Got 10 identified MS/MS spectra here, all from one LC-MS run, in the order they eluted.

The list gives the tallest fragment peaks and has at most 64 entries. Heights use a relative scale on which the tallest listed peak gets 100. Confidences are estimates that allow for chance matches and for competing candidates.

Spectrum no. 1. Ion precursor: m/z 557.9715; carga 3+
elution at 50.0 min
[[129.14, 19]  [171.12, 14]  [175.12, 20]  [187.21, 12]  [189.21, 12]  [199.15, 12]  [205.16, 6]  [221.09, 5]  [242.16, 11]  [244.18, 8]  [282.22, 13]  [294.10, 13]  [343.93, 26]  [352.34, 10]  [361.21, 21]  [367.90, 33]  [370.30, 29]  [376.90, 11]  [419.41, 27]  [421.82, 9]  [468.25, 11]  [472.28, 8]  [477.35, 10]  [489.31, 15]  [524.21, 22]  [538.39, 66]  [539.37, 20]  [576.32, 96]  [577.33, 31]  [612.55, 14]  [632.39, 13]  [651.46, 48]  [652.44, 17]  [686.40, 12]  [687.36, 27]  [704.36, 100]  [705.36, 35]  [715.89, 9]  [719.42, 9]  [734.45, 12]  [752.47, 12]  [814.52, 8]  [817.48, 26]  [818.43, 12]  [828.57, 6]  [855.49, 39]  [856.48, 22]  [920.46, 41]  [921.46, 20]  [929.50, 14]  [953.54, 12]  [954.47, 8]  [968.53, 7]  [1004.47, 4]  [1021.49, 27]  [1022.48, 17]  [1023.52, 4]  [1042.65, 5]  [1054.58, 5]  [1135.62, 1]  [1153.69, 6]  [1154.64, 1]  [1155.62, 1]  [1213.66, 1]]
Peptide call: KQIPAITCIQSQWR [strong, 90%]
Explained peaks:
y5: 704.36
y4: 576.32
b5: 538.39
b6: 651.46
y7: 920.46
b8: 855.49
y5 isotope: 705.36
b7-H2O++: 367.90
y4 isotope: 577.33
b3: 370.30
y5-NH3: 687.36
y8: 1021.49
b8-H2O++: 419.41
y6: 817.48
b8 isotope: 856.48
y2: 361.21
y1: 175.12
y7 isotope: 921.46
b5 isotope: 539.37
b2++: 129.14
b6 isotope: 652.44
y8 isotope: 1022.48
y3: 489.31
y5-H2O: 686.40
y6 isotope: 818.43
b7-H2O: 734.45
b7: 752.47
b7++: 376.90
b3-H2O: 352.34
y3-NH3: 472.28
b9: 968.53
y8-NH3: 1004.47

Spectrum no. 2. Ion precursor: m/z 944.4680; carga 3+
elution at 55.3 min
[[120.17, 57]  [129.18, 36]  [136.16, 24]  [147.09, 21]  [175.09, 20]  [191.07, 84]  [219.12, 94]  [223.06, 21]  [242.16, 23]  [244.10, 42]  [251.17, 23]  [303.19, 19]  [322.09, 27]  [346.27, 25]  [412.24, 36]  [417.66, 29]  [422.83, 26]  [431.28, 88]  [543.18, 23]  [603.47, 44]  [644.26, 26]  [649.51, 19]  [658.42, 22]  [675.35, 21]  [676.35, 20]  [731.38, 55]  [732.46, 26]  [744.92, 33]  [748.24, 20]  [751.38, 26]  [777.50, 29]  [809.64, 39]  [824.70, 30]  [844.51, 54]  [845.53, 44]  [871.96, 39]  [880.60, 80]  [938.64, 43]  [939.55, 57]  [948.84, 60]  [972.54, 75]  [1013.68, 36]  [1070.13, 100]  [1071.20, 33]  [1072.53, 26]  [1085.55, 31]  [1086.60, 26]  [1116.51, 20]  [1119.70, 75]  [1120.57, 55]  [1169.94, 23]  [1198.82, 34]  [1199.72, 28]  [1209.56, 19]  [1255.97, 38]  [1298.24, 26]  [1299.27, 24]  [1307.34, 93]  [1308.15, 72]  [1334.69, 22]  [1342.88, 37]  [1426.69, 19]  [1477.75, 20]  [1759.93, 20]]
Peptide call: FACNGTVIEHPEYGEVIQLQGDQRK [strong, 90%]
Explained peaks:
y18++: 1070.13
b2: 219.12
y23++: 1307.34
y3: 431.28
a2: 191.07
y15++: 880.60
y8: 972.54
y19++: 1119.70
y16++: 948.84
imm. F: 120.17
y6: 731.38
y7: 844.51
y5: 603.47
p-H2O+++: 938.64
y22++: 1255.97
y24++: 1342.88
y1-H2O: 129.18
y17++: 1013.68
y21++: 1198.82
y9: 1085.55
b15++: 824.70
b3: 322.09
b10: 1072.53
y9 isotope: 1086.60
y23-H2O++: 1298.24
y7++: 422.83
y6 isotope: 732.46
imm. Y: 136.16
y20++: 1169.94
b7-H2O: 675.35
y1: 147.09
y15: 1759.93
y2: 303.19

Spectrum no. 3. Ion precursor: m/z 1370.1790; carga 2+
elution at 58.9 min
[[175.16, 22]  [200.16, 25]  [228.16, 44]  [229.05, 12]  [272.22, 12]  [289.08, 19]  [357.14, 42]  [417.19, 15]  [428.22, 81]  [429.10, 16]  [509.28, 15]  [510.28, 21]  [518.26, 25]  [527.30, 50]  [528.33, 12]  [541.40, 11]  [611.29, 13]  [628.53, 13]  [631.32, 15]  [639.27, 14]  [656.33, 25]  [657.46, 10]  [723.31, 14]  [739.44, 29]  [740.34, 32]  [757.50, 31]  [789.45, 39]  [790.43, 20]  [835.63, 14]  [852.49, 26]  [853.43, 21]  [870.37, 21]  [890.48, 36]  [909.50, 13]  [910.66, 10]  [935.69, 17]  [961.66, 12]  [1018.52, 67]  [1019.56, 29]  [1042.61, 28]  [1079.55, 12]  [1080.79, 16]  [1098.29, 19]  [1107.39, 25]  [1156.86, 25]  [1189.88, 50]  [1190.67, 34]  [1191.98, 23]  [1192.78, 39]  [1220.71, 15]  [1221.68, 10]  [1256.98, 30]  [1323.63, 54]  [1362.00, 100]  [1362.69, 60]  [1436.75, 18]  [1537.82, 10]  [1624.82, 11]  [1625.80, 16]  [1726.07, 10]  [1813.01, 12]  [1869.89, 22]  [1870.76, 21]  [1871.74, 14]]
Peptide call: NLEAVETLGSTSTICSDKTGTLTQNR [strong, 90%]
Explained peaks:
p-NH3++: 1362.00
b4: 428.22
y9: 1018.52
y12: 1323.63
b5: 527.30
b2: 228.16
b3: 357.14
y7: 789.45
y8: 890.48
b7-NH3: 740.34
b7: 757.50
b7-H2O: 739.44
y9 isotope: 1019.56
y20++: 1042.61
b8-H2O: 852.49
y21++: 1107.39
y22++: 1156.86
a2: 200.16
y4: 518.26
b6: 656.33
y1: 175.16
y18: 1869.89
y18 isotope: 1870.76
b5-NH3: 510.28
b8: 870.37
y7 isotope: 790.43
y2: 289.08
y13: 1436.75
y18++: 935.69
b4 isotope: 429.10
b5-H2O: 509.28
y11: 1220.71
y3: 417.19
y5: 631.32
b6-NH3: 639.27
b9-H2O: 909.50
y2-NH3: 272.22
b5 isotope: 528.33
y17: 1813.01
y15: 1624.82
y11 isotope: 1221.68
y14: 1537.82
b6 isotope: 657.46

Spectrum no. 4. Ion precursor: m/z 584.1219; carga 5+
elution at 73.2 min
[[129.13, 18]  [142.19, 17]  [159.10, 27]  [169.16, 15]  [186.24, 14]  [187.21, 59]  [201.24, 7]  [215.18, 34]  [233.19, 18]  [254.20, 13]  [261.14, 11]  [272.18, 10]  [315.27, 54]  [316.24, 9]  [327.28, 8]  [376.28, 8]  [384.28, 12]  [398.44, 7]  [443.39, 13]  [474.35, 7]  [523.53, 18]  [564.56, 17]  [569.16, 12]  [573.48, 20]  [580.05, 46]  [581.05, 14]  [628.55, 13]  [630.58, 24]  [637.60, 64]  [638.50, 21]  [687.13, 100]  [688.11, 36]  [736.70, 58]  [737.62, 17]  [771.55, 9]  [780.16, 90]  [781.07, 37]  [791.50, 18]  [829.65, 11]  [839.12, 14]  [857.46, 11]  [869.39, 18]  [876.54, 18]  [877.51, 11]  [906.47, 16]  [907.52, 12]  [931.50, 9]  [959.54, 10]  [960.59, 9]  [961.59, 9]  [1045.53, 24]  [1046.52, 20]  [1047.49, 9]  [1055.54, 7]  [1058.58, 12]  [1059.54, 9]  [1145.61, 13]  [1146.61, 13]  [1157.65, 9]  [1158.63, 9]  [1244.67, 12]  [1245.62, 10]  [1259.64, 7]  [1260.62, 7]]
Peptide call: LTGMAFRVPTANVSVVDLTCRLEKPAK [strong, 90%]
Explained peaks:
y12++: 687.13
y14++: 780.16
y11++: 637.60
a2: 187.21
y13++: 736.70
y3: 315.27
y10++: 580.05
b2: 215.18
b12++: 630.58
y9: 1045.53
y9 isotope: 1046.52
b11++: 573.48
y1-H2O: 129.13
y9++: 523.53
b8: 876.54
y23+++: 839.12
b3-H2O: 254.20
b11: 1145.61
y4: 443.39
b8 isotope: 877.51
y15++: 829.65
b3: 272.18
b5: 474.35
y2-NH3: 201.24
b12: 1259.64
b12 isotope: 1260.62

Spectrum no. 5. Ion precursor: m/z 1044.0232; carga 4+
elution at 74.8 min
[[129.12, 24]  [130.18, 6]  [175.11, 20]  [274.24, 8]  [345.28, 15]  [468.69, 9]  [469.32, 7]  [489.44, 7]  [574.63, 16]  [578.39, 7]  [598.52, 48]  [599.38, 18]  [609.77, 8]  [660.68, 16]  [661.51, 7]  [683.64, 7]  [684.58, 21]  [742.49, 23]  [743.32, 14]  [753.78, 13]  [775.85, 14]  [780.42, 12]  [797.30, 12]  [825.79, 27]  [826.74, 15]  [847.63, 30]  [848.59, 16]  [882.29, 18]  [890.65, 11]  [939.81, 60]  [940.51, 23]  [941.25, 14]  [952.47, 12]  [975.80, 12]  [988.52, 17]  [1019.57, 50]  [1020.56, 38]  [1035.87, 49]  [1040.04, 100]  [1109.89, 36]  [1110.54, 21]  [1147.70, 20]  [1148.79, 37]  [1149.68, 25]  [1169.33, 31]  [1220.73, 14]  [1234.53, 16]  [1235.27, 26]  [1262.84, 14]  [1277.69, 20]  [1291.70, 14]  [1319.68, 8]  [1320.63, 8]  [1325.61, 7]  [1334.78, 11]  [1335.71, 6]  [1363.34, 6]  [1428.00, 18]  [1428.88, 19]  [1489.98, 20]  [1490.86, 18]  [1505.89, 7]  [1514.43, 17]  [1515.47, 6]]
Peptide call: KPRPTRAEGSDVANAVLDGADCIMLSGETAKGDYPLEAVR [strong, 90%]
Explained peaks:
b18++: 939.81
y9: 1019.57
b11++: 598.52
y9 isotope: 1020.56
y22++: 1148.79
b33+++: 1109.89
b23++: 1169.33
y7: 847.63
b16++: 825.79
b22+++: 742.49
y6: 684.58
y10: 1147.70
b12-NH3: 1277.69
y1: 175.11
y29++: 1489.98
b28++: 1428.00
b17++: 882.29
y7 isotope: 848.59
y12++: 660.68
y10++: 574.63
y3: 345.28
y24++: 1262.84
b15++: 775.85
y14++: 753.78
y15++: 797.30
y18++ or b9-H2O: 975.80
b28+++: 952.47
b26++: 1334.78
y12: 1319.68
y12 isotope: 1320.63
y2: 274.24
b26-H2O++: 1325.61
b13++: 683.64
y14: 1505.89
b27++: 1363.34

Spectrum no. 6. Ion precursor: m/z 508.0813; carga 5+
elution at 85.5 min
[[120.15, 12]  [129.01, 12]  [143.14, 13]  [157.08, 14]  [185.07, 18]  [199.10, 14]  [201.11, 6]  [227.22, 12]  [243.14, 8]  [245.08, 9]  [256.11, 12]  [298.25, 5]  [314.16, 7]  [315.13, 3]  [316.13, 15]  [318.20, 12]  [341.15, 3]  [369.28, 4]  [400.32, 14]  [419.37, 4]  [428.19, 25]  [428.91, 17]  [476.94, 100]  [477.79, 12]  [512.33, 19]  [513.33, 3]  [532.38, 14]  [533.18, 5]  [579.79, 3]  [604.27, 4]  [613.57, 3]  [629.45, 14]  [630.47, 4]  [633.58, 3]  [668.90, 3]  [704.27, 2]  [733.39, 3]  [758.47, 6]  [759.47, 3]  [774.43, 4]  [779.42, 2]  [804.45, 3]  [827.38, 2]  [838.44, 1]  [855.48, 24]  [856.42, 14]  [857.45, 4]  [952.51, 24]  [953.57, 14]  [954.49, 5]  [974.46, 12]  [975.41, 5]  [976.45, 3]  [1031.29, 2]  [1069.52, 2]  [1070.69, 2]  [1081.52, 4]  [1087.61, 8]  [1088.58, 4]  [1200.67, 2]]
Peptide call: GLKNVFDEAILAALEPPETQPKR [very strong, 99%]
Chemical formula: C114H186N30O35; Bonds covered: 12 of 22
Explained peaks:
y8++: 476.94
y7++: 428.19
y8: 952.51
y7: 855.48
b5: 512.33
y7 isotope: 856.42
y1-H2O: 157.08
y3: 400.32
y5: 629.45
y8 isotope: 953.57
a2: 143.14
imm. F: 120.15
b9: 974.46
b10: 1087.61
y6: 758.47
b9 isotope: 975.41
y5 isotope: 630.47
b10 isotope: 1088.58
b7: 774.43
y9: 1081.52
y6 isotope: 759.47
y12++: 668.90
y11++: 633.58
b5 isotope: 513.33
b11: 1200.67

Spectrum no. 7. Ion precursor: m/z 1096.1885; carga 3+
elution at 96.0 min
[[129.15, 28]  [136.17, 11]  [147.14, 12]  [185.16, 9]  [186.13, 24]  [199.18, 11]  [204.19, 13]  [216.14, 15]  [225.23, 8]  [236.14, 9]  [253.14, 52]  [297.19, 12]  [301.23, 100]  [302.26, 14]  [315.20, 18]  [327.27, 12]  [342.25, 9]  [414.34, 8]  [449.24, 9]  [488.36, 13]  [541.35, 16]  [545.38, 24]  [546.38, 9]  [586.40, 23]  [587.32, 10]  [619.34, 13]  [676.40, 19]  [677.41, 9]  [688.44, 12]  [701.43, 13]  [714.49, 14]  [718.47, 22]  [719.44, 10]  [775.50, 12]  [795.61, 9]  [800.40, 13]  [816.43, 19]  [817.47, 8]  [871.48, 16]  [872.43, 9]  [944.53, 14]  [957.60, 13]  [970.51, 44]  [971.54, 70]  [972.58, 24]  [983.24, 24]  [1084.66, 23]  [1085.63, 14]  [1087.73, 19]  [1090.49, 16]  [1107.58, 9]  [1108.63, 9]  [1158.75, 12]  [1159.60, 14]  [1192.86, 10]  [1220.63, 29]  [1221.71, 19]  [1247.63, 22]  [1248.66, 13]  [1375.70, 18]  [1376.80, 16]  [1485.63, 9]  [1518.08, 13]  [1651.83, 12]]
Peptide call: DHPFGFVAVPTKNPDGTMNLMNWECAIPGK [strong, 90%]
Explained peaks:
y3: 301.23
b2: 253.14
b9: 970.51
y1-H2O: 129.15
y2-H2O: 186.13
y12: 1375.70
y12 isotope: 1376.80
p-H2O+++: 1090.49
b8: 871.48
y2: 204.19
b7: 800.40
y28++: 1518.08
b6: 701.43
y1: 147.14
y12++: 688.44
b22++: 1192.86
b8 isotope: 872.43
y4: 414.34
a2: 225.23

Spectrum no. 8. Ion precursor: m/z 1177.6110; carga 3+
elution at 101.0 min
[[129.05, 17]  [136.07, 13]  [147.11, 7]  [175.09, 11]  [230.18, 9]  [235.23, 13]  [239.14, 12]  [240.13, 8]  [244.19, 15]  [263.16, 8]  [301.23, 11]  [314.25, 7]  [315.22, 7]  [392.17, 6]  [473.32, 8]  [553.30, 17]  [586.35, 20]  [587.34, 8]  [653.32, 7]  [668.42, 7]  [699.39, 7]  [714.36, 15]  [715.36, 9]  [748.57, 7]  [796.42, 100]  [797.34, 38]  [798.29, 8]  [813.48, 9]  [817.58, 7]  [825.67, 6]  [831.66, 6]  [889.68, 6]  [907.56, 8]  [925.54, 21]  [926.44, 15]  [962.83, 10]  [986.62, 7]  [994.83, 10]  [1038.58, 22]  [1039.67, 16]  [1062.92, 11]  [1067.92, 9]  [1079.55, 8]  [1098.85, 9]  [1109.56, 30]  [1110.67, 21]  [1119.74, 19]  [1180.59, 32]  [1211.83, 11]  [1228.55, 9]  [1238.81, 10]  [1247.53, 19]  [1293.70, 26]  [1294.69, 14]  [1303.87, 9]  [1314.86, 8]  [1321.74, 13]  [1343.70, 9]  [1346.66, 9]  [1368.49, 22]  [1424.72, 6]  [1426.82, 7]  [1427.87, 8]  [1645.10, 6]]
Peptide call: YVECSALTQRGLKNVFDEAILAALEPPETQPK [strong, 90%]
Explained peaks:
y7: 796.42
y7 isotope: 797.34
y11: 1180.59
y10: 1109.56
y12: 1293.70
b25++: 1368.49
y9: 1038.58
y8: 925.54
y10 isotope: 1110.67
b20++: 1119.74
b23++: 1247.53
y1-H2O: 129.05
y9 isotope: 1039.67
y8 isotope: 926.44
y2: 244.19
y12 isotope: 1294.69
imm. Y: 136.07
b12: 1321.74
a2: 235.23
b19++: 1062.92
b22++: 1211.83
b17++: 962.83
b24++: 1303.87
b2: 263.16
y4: 473.32
y1: 147.11
y6: 699.39
b6: 653.32
b3: 392.17

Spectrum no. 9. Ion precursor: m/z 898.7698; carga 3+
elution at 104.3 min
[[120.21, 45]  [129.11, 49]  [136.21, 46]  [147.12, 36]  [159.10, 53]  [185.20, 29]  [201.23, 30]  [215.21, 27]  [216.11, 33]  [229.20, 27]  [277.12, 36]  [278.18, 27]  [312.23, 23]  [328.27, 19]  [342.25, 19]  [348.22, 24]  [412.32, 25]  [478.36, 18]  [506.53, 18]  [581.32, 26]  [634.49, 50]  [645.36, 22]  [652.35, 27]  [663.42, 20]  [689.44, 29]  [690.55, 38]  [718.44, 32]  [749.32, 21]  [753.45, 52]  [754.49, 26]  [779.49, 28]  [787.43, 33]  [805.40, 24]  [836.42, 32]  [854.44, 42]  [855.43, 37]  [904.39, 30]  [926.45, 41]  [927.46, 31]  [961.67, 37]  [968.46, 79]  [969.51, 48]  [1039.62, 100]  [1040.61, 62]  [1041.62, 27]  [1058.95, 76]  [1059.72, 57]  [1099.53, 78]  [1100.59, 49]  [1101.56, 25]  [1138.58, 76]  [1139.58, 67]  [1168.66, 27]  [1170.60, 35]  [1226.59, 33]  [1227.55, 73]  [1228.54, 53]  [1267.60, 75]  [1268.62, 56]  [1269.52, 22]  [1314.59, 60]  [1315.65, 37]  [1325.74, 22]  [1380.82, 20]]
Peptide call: FEALAAHDALVELSGAMNTTACSLMK [strong, 90%]
Explained peaks:
b10: 1039.62
y9: 968.46
y10: 1099.53
b11: 1138.58
b12: 1267.60
y12: 1227.55
b11 isotope: 1139.58
b10 isotope: 1040.61
y13: 1314.59
b12 isotope: 1268.62
y12 isotope: 1228.54
y7: 753.45
b12++: 634.49
y10 isotope: 1100.59
y1-H2O: 129.11
y9 isotope: 969.51
imm. F: 120.21
y8: 854.44
b9: 926.45
y13 isotope: 1315.65
y1: 147.12
b2: 277.12
y11: 1170.60
y6: 652.35
y2: 278.18
y7 isotope: 754.49
y5: 581.32
b3: 348.22
b13: 1380.82
y4: 478.36

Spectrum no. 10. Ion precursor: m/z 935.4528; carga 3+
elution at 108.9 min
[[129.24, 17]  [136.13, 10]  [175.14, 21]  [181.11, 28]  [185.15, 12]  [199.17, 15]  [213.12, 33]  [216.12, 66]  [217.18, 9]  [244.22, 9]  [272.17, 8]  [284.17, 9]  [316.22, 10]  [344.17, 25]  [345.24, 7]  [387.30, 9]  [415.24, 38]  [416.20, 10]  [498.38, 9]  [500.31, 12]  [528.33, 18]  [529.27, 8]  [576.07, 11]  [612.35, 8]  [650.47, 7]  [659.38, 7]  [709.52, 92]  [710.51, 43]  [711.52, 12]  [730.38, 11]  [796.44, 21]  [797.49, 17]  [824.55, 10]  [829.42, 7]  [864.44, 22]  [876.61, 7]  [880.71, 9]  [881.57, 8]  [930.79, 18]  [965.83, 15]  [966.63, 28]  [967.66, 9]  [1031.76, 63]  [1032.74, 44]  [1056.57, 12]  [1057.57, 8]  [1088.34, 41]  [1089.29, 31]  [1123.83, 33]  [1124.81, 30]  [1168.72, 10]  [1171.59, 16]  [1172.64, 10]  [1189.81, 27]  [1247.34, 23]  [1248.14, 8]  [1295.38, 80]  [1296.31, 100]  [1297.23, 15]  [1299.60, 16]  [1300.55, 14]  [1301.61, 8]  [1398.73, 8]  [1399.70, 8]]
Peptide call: SQPDMAIMAVNTFVKDCEDPNPLIR [strong, 90%]
Explained peaks:
y6: 709.52
y23++: 1295.38
b2: 216.12
y18++: 1031.76
y6 isotope: 710.51
y19++: 1088.34
y20++: 1123.83
y1: 175.14
y16++: 930.79
y11: 1299.60
y10: 1171.59
y17++: 965.83
b2-NH3: 199.17
y11 isotope: 1300.55
y9: 1056.57
y10 isotope: 1172.64
y7: 824.55
y4: 498.38
y5: 612.35
y12: 1398.73
y12 isotope: 1399.70
y9 isotope: 1057.57
y11++: 650.47

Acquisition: The specimen is from Homo sapiens. The study asks whether the two splice isoforms of CDC42, the ubiquitous (CDC42u) and the brain isoform (CDC42b), bind different partners. GFP-tagged constitutively active forms of each isoform, and a GFP-only control, were expressed in HEK cells and pulled down with GFP-Trap beads. Co-precipitated proteins were identified by LC-MS/MS with 4 replicates per condition. GFP-Trap pull-down from transfected HEK cell lysates, on-bead trypsin/LysC digestion, C18 StageTip desalting; nanoLC C18 50 cm, 100 min gradient, Orbitrap Fusion with HCD and ion-trap MS/MS; Sequest HT/Proteome Discoverer search results (.msf). Sample details: strain: HEK; material: cell lysate; extract: GFP-Trap immunoprecipitation, on-bead trypsin/LysC digest; time: 2 days after transfection. Digestion protease: trypsin. Acquired on Orbitrap Fusion with HCD. Fragment tolerance: 0.5 m/z.